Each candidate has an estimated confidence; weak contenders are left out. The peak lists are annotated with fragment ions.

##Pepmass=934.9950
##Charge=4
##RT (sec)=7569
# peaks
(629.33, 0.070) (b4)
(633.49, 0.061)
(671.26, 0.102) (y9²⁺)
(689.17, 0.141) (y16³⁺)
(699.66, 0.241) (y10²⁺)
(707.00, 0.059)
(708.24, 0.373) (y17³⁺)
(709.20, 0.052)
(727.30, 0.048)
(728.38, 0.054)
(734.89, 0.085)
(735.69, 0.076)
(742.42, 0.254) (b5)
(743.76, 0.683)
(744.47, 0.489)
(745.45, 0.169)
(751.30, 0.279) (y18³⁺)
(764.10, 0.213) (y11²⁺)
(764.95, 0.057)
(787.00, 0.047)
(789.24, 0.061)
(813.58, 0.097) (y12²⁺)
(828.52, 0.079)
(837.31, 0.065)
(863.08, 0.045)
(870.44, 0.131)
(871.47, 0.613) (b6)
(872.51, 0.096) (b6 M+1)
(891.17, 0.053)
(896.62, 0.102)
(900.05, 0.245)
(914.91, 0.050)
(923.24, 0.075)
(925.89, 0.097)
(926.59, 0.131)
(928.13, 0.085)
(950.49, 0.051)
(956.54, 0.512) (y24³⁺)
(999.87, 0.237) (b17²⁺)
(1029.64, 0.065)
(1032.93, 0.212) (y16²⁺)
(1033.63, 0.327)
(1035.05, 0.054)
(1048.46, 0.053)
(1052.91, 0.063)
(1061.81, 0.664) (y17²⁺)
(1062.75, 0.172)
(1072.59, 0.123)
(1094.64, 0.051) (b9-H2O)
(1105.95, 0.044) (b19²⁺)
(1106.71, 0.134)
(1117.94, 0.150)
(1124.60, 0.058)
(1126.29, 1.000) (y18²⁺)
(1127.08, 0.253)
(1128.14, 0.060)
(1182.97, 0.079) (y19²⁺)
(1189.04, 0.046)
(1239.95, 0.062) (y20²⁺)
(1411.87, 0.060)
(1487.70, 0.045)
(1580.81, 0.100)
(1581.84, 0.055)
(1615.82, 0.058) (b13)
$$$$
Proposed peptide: (+229.16)-GDINIEGPSM(+15.99)NIEGPDLNVEGPEGGLK(+229.16)GPK(+229.16)
ID confidence: very strong, 99%
Other contenders: none close
Formula: C153[13C]12H269N38[15N]3O54S | Mass error: -2.4 ppm | Share of listed intensity explained: 52% | Cleavages seen: 13 of 29 | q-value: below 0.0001 | Taxon: Homo sapiens | Precursor neutral mass: 3735.951 Da | Order taken from the database: G1-N4, G7-M10, P15-L17, P22-K30

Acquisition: Sample origin: Homo sapiens. Proteins were subjected to digestion with trypsin. Spectra were recorded on Orbitrap Fusion using CID fragmentation. Fragment m/z values are accurate only to about 0.5.